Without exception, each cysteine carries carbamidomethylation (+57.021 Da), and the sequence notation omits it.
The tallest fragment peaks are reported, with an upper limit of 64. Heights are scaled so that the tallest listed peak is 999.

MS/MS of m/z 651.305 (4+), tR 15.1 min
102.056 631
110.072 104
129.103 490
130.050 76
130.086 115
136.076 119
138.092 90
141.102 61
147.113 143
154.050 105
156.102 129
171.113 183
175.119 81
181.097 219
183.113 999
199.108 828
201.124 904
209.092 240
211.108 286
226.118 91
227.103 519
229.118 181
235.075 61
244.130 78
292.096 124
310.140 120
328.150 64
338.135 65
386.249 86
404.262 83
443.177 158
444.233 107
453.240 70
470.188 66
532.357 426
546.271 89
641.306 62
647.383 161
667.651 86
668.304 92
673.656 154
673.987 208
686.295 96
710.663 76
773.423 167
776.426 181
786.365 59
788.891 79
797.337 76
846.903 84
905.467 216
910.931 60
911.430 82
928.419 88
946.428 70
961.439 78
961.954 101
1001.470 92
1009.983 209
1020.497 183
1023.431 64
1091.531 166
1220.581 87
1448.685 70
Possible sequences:
1. EVEPEPTEDKDLEADEEDTRKK (confident)
Mods: none | Elemental formula: C107H172N28O47 | Calculated monoisotopic mass: 2601.1930 Da | Intensity explained: 71% | Cleavages seen: 14 of 21 | Protein match: Eukaryotic translation initiation factor 2 subunit 2 (EIF2S2, P20042) | Location: 43-64 | Residues whose order the peaks leave open: E1-V2, E3-E5, E8-D9, D11-L12, T19-K21
Matched peaks:
a1: 102.056
y1-H2O: 129.103
y1-NH3: 130.086
y1: 147.113
int PT-CO: 171.113
int PT-H2O: 181.097
int PT: 199.108
a2: 201.124
int EP-H2O: 209.092
b2-H2O: 211.108
int EP: 227.103
b2: 229.118
int DK: 244.130
int EPT-H2O: 310.140
int EPT: 328.150
int TRK: 386.249
int PTED: 443.177
y7-H2O^2+: 444.233
y7^2+: 453.240
y4: 532.357
y9^2+: 546.271
y16^3+: 641.306
y5: 647.383
y17^3+: 673.656
y17^3+ iso1: 673.987
int PTEDKD: 686.295
y6: 776.426
y13^2+: 788.891
y7: 905.467
y15^2+: 910.931
y15^2+ iso1: 911.430
y17-NH3^2+: 1001.470
y17^2+: 1009.983
y8: 1020.497
y9: 1091.531
y10: 1220.581
y12: 1448.685

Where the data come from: The analysed material came from Homo sapiens. Experimental condition: strain: HUVEC (primary human umbilical vein endothelial cells); material: endothelial cells; treatment: interleukin 1-beta; extract: cytoplasmic fraction; method: Q Exactive, data-dependent acquisition, label-free. Enzyme used for proteolysis: trypsin. MS/MS fragmentation: HCD.